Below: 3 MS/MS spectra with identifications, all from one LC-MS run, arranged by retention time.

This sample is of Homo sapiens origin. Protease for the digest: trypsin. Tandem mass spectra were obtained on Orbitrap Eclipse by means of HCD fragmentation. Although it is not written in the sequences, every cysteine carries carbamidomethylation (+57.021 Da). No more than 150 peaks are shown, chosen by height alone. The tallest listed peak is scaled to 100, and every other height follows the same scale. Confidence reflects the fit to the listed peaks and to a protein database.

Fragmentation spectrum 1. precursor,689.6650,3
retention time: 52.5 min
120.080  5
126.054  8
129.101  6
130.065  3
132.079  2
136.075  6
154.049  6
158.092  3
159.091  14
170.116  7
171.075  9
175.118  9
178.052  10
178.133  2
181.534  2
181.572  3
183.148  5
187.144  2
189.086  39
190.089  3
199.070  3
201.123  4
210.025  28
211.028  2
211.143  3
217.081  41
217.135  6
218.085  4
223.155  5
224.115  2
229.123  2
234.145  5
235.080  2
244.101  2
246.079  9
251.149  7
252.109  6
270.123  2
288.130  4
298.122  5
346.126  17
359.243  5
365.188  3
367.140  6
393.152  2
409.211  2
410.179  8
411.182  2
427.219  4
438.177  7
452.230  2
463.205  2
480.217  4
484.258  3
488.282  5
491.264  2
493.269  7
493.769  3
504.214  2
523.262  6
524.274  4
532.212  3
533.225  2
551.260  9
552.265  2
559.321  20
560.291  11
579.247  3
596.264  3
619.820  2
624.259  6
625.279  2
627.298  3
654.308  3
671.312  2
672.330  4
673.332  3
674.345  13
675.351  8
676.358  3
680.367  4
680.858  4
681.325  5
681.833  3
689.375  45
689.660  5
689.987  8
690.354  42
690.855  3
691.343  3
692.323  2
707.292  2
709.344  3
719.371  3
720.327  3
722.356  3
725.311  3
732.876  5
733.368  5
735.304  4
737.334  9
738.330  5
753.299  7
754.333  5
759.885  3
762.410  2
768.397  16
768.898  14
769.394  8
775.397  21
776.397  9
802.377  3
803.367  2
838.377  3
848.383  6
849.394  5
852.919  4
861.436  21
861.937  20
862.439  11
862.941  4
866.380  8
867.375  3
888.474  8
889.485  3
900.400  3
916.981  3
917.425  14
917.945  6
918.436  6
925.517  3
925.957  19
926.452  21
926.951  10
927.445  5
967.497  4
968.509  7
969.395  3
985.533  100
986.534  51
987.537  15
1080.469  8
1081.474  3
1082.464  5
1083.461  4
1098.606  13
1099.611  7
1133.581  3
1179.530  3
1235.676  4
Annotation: 175.118: y1 +R, 359.243: y3 +LA, 488.282: y4 +E, 559.321: y5 +A, 674.345: y6 +D, 775.397: y7 +T, 888.474: y8 +L, 985.533: y9 +P, 493.269: y9(2+), 1098.606: y10 +L, 1235.676: y11 +H, 732.876: y13(2+) +DN, 768.397: y14(2+) +A, 861.436: y15(2+) +W, 925.957: y16(2+) +E, 217.081: b2 +SE, 346.126: b3 +E, 532.212: b4 +W, 1082.464: b9, 1179.530: b10 +P, 158.092: y1-NH3, 968.509: y9-NH3, 484.258: y9-H2O(2+), 759.885: y14-NH3(2+), 852.919: y15-NH3(2+), 917.425: y16-NH3(2+), 199.070: b2-H2O, 533.225: b9-NH3(2+), 189.086: a2, 504.214: a4, 183.148: int LP-CO, 211.143: int LP, 223.155: int HL-CO, 224.115: int NH-CO, 251.149: int HL, 252.109: int NH, 427.219: int PLTD, 438.177: int ADNH, 480.217: int DNHL, 627.298: int PLTDAE, 159.091: W immonium, 190.089: a2 13C, 218.085: b2 13C, 493.769: y9(2+) 13C, 675.351: y6 13C, 676.358: y6 13C2, 768.898: y14(2+) 13C, 769.394: y14(2+) 13C2, 776.397: y7 13C, 861.937: y15(2+) 13C, 862.439: y15(2+) 13C2, 862.941: y15(2+) 13C3, 889.485: y8 13C, 926.452: y16(2+) 13C, 926.951: y16(2+) 13C2, 927.445: y16(2+) 13C3, 986.534: y9 13C, 987.537: y9 13C2, 1083.461: b9 13C, 1099.611: y10 13C
What it could be:
1. SEEWADNHLPLTDAELAR | 99%
Formula: C89H135N25O32
Calculated monoisotopic mass: 2065.9705 Da
Matched intensity: 58%
Cleavages seen: 14 of 17
Source protein: Perilipin-3 (PLIN3, O60664)
Observed mass: 2065.973 Da

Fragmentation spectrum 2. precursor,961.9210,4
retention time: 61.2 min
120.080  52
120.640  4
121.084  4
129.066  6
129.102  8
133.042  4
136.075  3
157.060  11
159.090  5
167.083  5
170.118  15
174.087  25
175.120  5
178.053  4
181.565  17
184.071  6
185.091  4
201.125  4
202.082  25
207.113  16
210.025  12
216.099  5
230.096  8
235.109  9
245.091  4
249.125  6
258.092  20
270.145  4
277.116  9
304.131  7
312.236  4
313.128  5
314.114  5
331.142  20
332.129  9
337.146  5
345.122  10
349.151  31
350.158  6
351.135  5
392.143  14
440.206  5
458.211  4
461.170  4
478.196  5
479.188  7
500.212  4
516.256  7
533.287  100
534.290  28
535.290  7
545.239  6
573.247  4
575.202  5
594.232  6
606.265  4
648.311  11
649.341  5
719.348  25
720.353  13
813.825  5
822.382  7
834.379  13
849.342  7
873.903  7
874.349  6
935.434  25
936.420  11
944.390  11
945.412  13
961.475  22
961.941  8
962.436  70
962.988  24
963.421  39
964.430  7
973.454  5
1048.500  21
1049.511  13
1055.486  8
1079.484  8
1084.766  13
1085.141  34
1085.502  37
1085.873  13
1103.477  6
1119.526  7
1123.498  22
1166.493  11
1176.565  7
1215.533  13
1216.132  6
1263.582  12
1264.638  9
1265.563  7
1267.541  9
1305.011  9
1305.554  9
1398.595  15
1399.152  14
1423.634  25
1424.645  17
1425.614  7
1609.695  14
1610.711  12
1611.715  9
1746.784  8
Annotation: 175.120: y1 +R, 533.287: y5, 648.311: y6 +D, 719.348: y7 +A, 834.379: y8 +D, 935.434: y9 +T, 1048.500: y10 +L, 1176.565: y11 +Q, 1263.582: y12 +S, 1423.634: y13 +C, 1609.695: y14 +W, 1746.784: y15 +H, 873.903: y15(2+), 973.454: y17(2+) +AQ, 202.082: b2 +NS, 349.151: b3 +F, 478.196: b4 +E, 516.256: y5-NH3, 184.071: b2-H2O, 331.142: b3-H2O, 332.129: b3-NH3, 461.170: b4-NH3, 575.202: b5-H2O, 174.087: a2, 201.125: int SL, 207.113: int SF-CO, 216.099: int SQ, 230.096: int PC-CO, 235.109: int SF, 258.092: int PC, 345.122: int PCS, 392.143: int FED, 458.211: int PCSL, 545.239: int PCSLS, 120.080: F immonium, 136.075: Y immonium, 159.090: W immonium, 121.084: F immonium 13C, 350.158: b3 13C, 534.290: y5 13C, 535.290: y5 13C2, 720.353: y7 13C, 1049.511: y10 13C, 1424.645: y13 13C, 1610.711: y14 13C, 1611.715: y14 13C2
What it could be:
1. NSFEDPCSLSVENEKYAQHWCSQLTDADGPFGR | 90%
Formula: C164H238N46O58S2
Calculated monoisotopic mass: 3843.6530 Da
Matched intensity: 51%
Cleavages seen: 16 of 32
Source protein: Mucin-5AC (MUC5AC, P98088)
Observed mass: 3843.655 Da

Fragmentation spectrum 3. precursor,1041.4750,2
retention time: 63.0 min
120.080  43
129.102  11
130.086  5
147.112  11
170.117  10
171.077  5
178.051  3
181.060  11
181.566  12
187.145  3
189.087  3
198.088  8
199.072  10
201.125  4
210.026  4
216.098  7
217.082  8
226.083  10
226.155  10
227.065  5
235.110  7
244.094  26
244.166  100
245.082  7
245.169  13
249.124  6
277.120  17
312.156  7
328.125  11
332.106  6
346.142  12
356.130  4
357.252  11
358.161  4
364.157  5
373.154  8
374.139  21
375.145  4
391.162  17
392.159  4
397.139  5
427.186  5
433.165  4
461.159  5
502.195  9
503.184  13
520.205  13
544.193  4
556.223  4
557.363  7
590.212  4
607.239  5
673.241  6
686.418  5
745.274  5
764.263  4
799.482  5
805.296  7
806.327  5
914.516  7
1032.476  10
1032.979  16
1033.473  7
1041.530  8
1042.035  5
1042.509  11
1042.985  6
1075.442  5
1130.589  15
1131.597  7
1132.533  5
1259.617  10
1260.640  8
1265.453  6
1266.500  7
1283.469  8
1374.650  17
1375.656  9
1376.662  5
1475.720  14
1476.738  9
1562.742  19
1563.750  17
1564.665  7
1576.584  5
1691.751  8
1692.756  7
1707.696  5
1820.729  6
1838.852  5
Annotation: 147.112: y1 +K, 244.166: y2 +P, 357.252: y3 +I, 557.363: y5 +SL, 686.418: y6 +E, 799.482: y7 +I, 914.516: y8 +D, 1130.589: y10 +SE, 1259.617: y11 +E, 1374.650: y12 +D, 1475.720: y13 +T, 1562.742: y14 +S, 1838.852: y16 +FE, 244.094: b2 +QD, 391.162: b3 +F, 520.205: b4 +E, 607.239: b5 +S, 1283.469: b11, 129.102: y1-H2O, 130.086: y1-NH3, 226.155: y2-H2O, 226.083: b2-H2O, 227.065: b2-NH3, 373.154: b3-H2O, 374.139: b3-NH3, 502.195: b4-H2O, 503.184: b4-NH3, 590.212: b5-NH3, 805.296: b7-H2O, 1265.453: b11-H2O, 1707.696: b15-H2O, 216.098: a2, 1032.476: precursor-H2O(2+), 1032.979: precursor-NH3(2+), 171.077: int ST-H2O, 189.087: int ST, 199.072: int ES-H2O, 201.125: int SL, 217.082: int ES, 249.124: int FE-CO, 277.120: int FE, 358.161: int EDI, 120.080: F immonium, 245.169: y2 13C, 375.145: b3-NH3 13C, 1033.473: precursor-NH3(2+) 13C, 1131.597: y10 13C, 1375.656: y12 13C, 1376.662: y12 13C2, 1563.750: y14 13C
What it could be:
1. QDFESTDESEDIESLIPK | 99%
Formula: C88H136N20O38
Calculated monoisotopic mass: 2080.9324 Da
Matched intensity: 70%
Cleavages seen: 14 of 17
Source protein: Protein POF1B (POF1B, Q8WVV4)
Observed mass: 2080.935 Da